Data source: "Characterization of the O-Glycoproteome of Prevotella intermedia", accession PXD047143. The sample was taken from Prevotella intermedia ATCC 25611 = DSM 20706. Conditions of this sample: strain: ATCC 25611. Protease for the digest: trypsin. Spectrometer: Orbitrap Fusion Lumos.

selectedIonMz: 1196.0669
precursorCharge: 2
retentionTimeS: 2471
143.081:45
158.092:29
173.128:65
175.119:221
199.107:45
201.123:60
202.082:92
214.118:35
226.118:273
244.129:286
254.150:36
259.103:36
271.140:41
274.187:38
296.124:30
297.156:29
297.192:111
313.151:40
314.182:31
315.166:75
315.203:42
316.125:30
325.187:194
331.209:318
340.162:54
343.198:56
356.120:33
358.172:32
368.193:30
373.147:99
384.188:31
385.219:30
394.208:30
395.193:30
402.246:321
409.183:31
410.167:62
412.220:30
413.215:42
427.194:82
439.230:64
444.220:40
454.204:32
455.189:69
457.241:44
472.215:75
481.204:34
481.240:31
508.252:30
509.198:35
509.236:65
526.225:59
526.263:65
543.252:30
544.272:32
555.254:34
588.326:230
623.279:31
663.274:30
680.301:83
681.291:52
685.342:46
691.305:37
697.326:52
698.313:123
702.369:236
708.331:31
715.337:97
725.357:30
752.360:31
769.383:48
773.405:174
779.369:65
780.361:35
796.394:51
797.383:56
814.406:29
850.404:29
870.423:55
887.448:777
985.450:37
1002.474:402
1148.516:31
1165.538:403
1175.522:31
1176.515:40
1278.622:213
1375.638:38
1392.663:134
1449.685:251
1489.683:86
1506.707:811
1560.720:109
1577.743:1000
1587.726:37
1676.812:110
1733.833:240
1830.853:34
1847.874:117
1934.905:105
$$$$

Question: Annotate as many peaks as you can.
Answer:
  143.081 b2
  158.092 y1-NH3
  173.128 internal TV-CO
  175.119 y1
  201.123 internal TV
  202.082 internal NS
  214.118 internal VN
  226.118 b3-H2O
  244.129 b3
  259.103 internal SNG
  271.140 internal NGV
  274.187 y2
  297.156 internal TVN-H2O
  314.182 y3-NH3
  315.166 internal TVN
  315.203 a4
  316.125 internal NSN
  325.187 b4-H2O
  331.209 y3
  343.198 b4
  358.172 internal SNGV
  373.147 internal NSNG
  385.219 y4-NH3
  402.246 y4
  439.230 b5-H2O
  457.241 b5
  526.263 b6-H2O
  544.272 b6
  588.326 y5
  685.342 y6-NH3
  697.326 b8-H2O
  698.313 b8-NH3
  702.369 y6
  715.337 b8
  773.405 y7
  796.394 b9-H2O
  797.383 b9-NH3
  814.406 b9
  870.423 y8-NH3
  887.448 y8
  985.450 y9-NH3
  1002.474 y9
  1148.516 y10-NH3
  1165.538 y10
  1278.622 y11
  1375.638 y12-NH3
  1392.663 y12
  1449.685 y13
  1489.683 y14-NH3
  1506.707 y14
  1560.720 y15-NH3
  1577.743 y15
  1676.812 y16
  1733.833 y17
  1830.853 y18-NH3
  1847.874 y18
  1934.905 y19

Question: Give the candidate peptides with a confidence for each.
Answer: AATVNSNGVAGGNLYDNANWAGVR 90%

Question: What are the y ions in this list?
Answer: y1, y2, y3, y4, y5, y6, y7, y8, y9, y10, y11, y12, y13, y14, y15, y16, y17, y18 and y19.

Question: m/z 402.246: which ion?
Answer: mz=402.246; ion=y4; description=the last 4 residues (AGVR), charge 1+

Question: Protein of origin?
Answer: RagB/SusD family nutrient uptake outer membrane protein (CTM46_03475, A0A2D3LMG8), residues 320 to 343 (other genes whose proteins hold it: 6).